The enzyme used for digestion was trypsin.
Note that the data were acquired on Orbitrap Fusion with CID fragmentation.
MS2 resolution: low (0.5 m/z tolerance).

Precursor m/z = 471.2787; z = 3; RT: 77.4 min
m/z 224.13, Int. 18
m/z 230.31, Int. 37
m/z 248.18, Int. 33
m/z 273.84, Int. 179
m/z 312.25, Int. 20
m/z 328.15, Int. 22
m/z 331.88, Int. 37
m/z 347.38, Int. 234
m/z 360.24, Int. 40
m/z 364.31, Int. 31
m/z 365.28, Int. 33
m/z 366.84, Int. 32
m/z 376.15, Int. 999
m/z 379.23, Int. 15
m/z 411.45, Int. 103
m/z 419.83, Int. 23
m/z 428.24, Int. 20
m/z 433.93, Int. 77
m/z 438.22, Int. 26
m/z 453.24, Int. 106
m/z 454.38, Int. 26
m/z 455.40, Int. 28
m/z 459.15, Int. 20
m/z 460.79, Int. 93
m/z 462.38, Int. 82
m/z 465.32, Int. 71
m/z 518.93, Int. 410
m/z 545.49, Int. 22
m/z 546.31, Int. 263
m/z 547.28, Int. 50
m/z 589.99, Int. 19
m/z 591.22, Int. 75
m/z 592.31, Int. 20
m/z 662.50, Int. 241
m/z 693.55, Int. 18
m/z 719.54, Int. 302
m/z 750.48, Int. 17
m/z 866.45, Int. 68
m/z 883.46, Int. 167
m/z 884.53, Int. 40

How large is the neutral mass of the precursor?
(m/z − 1.00728) × 3 = 1410.814 Da.

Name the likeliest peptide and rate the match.
[TMT6plex]-MMVAGFK[Acetyl]K[TMT6plex], 0.99

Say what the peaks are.
273.84 y2²⁺; 331.88 b4²⁺; 347.38 y3²⁺; 360.24 b5²⁺; 376.15 y1; 411.45 y5²⁺; 433.93 b6²⁺; 460.79 y6²⁺; 465.32 precursor-H2O³⁺; 518.93 b7²⁺; 546.31 y2; 547.28 y2 M+1; 591.22 b3; 592.31 b3 M+1; 662.50 b4; 719.54 b5; 750.48 y4; 866.45 b6

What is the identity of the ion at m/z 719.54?
Identity of m/z 719.54: b5 - the first 5 residues (MMVAG), charge 1+.

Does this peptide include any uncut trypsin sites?
No, none.

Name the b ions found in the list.
b3, b4, b5, b6 and b7.

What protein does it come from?
Heterogeneous nuclear ribonucleoprotein U (HNRNPU, Q00839), residues 537 to 544.